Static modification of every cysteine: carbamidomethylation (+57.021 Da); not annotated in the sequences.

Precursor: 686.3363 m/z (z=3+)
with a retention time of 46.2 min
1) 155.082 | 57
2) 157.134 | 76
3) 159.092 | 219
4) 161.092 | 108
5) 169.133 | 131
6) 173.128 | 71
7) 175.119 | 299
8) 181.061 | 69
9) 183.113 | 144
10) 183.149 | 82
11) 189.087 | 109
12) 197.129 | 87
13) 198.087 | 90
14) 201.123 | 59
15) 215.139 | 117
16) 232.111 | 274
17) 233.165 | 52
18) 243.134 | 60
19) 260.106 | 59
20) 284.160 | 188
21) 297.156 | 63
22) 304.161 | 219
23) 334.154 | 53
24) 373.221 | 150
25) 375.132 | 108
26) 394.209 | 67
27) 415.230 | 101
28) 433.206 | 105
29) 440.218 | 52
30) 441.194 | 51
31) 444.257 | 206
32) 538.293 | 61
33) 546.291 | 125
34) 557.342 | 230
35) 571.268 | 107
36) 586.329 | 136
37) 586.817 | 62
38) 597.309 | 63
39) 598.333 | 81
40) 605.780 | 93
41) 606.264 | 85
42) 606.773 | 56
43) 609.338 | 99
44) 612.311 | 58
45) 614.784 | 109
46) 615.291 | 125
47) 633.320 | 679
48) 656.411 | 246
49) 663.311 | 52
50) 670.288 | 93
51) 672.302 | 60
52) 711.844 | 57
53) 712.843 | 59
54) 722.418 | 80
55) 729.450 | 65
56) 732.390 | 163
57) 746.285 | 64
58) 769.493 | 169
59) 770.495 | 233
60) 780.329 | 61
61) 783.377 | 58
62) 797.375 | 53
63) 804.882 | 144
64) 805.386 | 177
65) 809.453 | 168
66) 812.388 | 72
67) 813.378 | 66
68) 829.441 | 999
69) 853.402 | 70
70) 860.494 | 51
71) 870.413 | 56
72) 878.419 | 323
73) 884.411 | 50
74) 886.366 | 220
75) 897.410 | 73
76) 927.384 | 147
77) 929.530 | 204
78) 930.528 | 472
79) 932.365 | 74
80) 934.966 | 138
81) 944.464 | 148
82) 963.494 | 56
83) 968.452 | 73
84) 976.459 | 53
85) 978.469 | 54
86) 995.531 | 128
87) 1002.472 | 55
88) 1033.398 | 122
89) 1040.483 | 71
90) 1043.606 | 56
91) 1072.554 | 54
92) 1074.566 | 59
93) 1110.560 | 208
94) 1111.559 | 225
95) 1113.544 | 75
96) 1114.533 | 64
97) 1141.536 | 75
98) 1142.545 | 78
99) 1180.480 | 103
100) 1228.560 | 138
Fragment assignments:
175.119 → y1
304.161 → y2
433.206 → y3
546.291 → y4
633.320 → y5
732.390 → y6
829.441 → y7
415.230 → y7 2+
944.464 → y8
1072.554 → y9
586.329 → y10 2+
711.844 → y12 2+
804.882 → y13 2+
878.419 → y14 2+
934.966 → y15 2+
978.469 → y16 2+
189.087 → b2
886.366 → b7
1113.544 → b9
1228.560 → b10
614.784 → b10 2+
663.311 → b11 2+
712.843 → b12 2+
284.160 → b3-H2O
605.780 → b10-H2O 2+
606.264 → b10-NH3 2+
161.092 → a2
169.133 → int PV-CO
173.128 → int SI-CO
183.113 → int SI-H2O
197.129 → int PV
201.123 → int SI
215.139 → int IE-CO
243.134 → int IE
334.154 → int FW
159.092 → imm W
615.291 → b10 2+ 13C
805.386 → y13 2+ 13C
Candidate sequences:
1. TSIFWNDVKDPVSIEER, carrying a sodium ion in place of a proton (+21.982 Da) at an undetermined site, fairly confident
Source protein: Eukaryotic translation initiation factor 3 subunit B (EIF3B, P55884); Location: 316-332; Organism: Homo sapiens; Measured neutral mass: 2055.987 Da

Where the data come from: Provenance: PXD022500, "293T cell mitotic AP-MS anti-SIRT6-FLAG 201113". Sample from Homo sapiens. Conditions of this sample: strain: HEK293T; material: cells; treatment: paclitaxel (mitotic arrest); time: mitosis; medium: DMEM with 10% fetal bovine serum; extract: anti-FLAG immunoprecipitation, in-gel digest. The protease here was trypsin. Tandem mass spectra were obtained on Q Exactive HF by means of HCD fragmentation.